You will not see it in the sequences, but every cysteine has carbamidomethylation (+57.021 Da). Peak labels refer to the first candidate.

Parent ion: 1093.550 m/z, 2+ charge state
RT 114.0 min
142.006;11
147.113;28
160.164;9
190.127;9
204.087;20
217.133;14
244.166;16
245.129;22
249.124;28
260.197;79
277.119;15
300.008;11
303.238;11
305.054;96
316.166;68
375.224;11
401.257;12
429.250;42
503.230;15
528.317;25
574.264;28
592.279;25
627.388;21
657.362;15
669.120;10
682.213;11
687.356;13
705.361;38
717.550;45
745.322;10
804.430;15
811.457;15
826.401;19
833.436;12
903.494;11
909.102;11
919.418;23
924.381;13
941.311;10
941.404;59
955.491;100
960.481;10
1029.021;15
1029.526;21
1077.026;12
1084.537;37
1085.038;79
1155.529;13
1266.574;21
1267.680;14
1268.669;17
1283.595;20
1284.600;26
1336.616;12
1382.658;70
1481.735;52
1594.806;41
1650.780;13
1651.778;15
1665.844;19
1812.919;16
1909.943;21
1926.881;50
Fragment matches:
y(1): 147.113
internal FP-CO: 217.133
internal FP: 245.129
a(2): 249.124
y(2): 260.197
b(2): 277.119
internal PFA: 316.166
y(3): 375.224
internal PFAL: 429.250
b(4)-H2O: 503.230
internal PFALV: 528.317
b(5)-H2O: 574.264
b(5): 592.279
internal PFALVV: 627.388
internal PGTCE[Cation:Na]D: 682.213
b(6)-H2O: 687.356
b(6): 705.361
b(7): 804.430
y(15)(2+): 833.436
b(8): 903.494
y(8)-NH3: 924.381
y(8): 941.404
y(17)(2+): 955.491
y(18)(2+): 1029.021
y(18)(2+) isotope: 1029.526
precursor-H2O(2+): 1084.537
precursor-NH3(2+): 1085.038
y(10): 1155.529
y(11)-NH3: 1266.574
y(11): 1283.595
y(11) isotope: 1284.600
y(12): 1382.658
y(13): 1481.735
y(14): 1594.806
y(15): 1665.844
y(16): 1812.919
b(17): 1926.881
Top candidate: EFPFALVVQTLPGTCEDLK and a sodium ion in place of a proton (+21.982 Da), position not fixed by the fragments (0.90)
From protein: Alpha-2-macroglobulin-P (A2m, Q6GQT1); Position in protein: 1338-1356; Taxon: Mus musculus; Observed mass: 2185.085 Da

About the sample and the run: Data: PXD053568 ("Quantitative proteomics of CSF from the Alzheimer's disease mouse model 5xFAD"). Organism(s): Mus musculus. Recorded for this sample: material: cerebrospinal fluid. The proteins had been digested by trypsin. Tandem mass spectra were obtained on Q Exactive HF by means of HCD fragmentation.